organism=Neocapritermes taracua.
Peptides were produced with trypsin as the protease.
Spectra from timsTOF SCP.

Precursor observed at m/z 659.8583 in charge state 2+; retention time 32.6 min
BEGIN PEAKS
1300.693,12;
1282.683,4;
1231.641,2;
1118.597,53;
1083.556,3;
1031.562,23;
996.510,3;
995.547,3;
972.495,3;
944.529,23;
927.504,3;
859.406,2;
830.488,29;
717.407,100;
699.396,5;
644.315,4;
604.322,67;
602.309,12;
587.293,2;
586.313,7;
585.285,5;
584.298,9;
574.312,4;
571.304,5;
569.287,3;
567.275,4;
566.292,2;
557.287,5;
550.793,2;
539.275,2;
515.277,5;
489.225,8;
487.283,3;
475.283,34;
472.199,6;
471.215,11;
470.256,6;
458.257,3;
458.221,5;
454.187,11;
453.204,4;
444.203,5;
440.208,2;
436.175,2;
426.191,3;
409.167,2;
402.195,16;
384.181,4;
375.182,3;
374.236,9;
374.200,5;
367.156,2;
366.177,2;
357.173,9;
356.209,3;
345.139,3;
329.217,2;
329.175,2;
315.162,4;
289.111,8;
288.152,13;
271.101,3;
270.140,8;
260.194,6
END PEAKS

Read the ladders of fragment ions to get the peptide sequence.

Precursor: m/z 659.8583; charge: 2+; neutral mass: 1317.702 Da.

Here is the y series, read from the C-terminus and starting from water plus a proton (19.018):
y2 260.194: +241.176 = a gap that could be K + L/I
y3 374.236: +114.042 = N
y4 475.283: +101.047 = T
y5 604.322: +129.039 = E
y6 717.407: +113.085 = L/I
y7 830.488: +113.081 = L/I
y8 944.529: +114.041 = N
y9 1031.562: +87.033 = S
y10 1118.597: +87.035 = S
The last y ion falls 200.11 short of MH+, which corresponds to a gap that could be L/I + S, or T + V

From a start of one proton (1.007), the b ions read from the N-terminal end:
b? 288.152: +287.145 = a gap that could be M + R, or T + W
b? 375.182: +87.030 = S
b? 489.225: +114.043 = N
b? 602.309: +113.084 = L/I

These steps get as far as [gap 200.11]SSNLLETN[gap 241.176], leaving the gaps open. L is written for L/I.

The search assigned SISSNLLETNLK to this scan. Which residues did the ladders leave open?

The gap of 200.11 is SI, calculated 200.116.
The gap of 241.176 is LK, calculated 241.179.
Total: 1317.714 Da calculated, 1317.702 Da from the precursor.

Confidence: near certain, 99%
Matched peaks: 717.407 -> y6; 604.322 -> y5; 1118.597 -> y10; 475.283 -> y4; 830.488 -> y7; 944.529 -> y8; 1031.562 -> y9; 402.195 -> internal ISSN; 288.152 -> b3; 602.309 -> b6; 471.215 -> b5-H2O; 357.173 -> b4-H2O; 584.298 -> b6-H2O; 374.236 -> y3; 270.140 -> b3-H2O; 289.111 -> internal SSN; 489.225 -> b5; 586.313 -> y5-H2O; 470.256 -> internal NLLE; 260.194 -> y2; 472.199 -> b5-NH3; 699.396 -> y6-H2O; 585.285 -> b6-NH3; 458.221 -> internal LETN; 315.162 -> internal SNL; 574.312 -> a6; 927.504 -> y8-NH3; 271.101 -> internal SSN-H2O; 458.257 -> y4-NH3; 375.182 -> b4; 345.139 -> internal ETN; 587.293 -> y5-NH3; 550.793 -> y10-H2O++; 329.175 -> internal TNL